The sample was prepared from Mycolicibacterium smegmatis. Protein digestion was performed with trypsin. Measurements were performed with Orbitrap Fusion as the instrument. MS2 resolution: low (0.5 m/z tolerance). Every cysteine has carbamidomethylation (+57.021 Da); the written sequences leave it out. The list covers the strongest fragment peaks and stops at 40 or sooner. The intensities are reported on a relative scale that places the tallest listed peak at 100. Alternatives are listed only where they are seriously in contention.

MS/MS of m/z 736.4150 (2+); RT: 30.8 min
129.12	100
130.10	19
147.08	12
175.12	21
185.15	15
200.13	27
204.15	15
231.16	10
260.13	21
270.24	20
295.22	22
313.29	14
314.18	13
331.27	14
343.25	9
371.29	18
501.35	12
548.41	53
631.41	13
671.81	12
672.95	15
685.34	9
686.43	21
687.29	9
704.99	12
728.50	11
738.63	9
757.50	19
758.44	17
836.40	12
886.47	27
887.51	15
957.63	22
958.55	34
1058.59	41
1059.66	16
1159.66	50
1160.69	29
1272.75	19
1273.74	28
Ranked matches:
1) AKLTTAEAANGIGVR (prob. 0.99)
Modified residues: none
Formula: C62H110N20O21
Calculated mass: 1470.8154 Da
Precursor mass error: +0.0 ppm
Cleavages seen: 10 of 14
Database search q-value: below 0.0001
Observed mass: 1470.815 Da
Order taken from the database: A1-K2, A9-N10, G11-I12, G13-V14
Annotation: {"1159.66": "y12", "1058.59": "y11", "1160.69": "y12 isotope", "886.47": "y9", "200.13": "b2", "957.63": "y10", "295.22": "b3-H2O", "686.43": "y7", "175.12": "y1", "757.50": "y8", "1272.75": "y13", "1059.66": "y11 isotope", "887.51": "y9 isotope", "313.29": "b3", "331.27": "y3", "501.35": "y5", "687.29": "y7 isotope"}